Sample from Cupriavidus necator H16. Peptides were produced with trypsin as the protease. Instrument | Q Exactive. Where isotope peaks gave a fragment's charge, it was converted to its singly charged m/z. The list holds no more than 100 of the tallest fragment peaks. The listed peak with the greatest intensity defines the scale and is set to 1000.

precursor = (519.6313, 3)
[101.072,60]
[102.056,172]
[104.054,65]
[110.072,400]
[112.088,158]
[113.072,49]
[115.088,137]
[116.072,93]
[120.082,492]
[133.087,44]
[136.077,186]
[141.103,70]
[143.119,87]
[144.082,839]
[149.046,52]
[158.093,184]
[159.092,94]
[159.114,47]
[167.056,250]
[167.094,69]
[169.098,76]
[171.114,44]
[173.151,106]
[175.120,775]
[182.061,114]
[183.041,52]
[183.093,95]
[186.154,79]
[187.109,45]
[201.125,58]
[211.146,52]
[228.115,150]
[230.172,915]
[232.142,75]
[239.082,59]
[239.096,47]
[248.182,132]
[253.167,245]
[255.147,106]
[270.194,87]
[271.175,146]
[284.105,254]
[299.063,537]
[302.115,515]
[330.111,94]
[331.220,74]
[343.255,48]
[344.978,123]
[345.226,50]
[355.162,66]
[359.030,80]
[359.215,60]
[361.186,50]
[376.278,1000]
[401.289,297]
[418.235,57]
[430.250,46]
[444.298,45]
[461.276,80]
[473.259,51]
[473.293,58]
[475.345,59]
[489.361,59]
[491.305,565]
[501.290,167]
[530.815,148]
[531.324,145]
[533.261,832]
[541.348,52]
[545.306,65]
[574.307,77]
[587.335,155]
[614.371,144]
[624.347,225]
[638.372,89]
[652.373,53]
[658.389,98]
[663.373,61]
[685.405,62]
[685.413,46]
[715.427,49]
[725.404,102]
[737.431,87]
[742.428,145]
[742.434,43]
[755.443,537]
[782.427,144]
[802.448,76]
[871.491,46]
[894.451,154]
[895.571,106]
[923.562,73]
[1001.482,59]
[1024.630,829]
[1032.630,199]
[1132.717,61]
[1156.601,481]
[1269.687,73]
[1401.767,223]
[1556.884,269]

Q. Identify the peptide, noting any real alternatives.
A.
#1 (+229.16)-MGDLRPAADLLR (confidence 99%)

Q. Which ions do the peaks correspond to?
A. 104.054 -> M immonium | 112.088 -> R-NH3 immonium | 158.093 -> y1-NH3 | 175.120 -> y1 | 230.172 -> cleaved tag | 270.194 -> y2-H2O | 271.175 -> y2-NH3 | 355.162 -> internal-PAAD | 401.289 -> y3 | 418.235 -> b2 | 533.261 -> b3 | 658.389 -> y6 | 737.431 -> y7-H2O | 755.443 -> y7 | 802.448 -> b5 | 1024.630 -> y9 | 1156.601 -> b9 | 1269.687 -> b10 | 1556.884 -> p

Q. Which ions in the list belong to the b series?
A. b2, b3, b5, b9 and b10.

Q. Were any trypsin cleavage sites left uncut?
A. None present.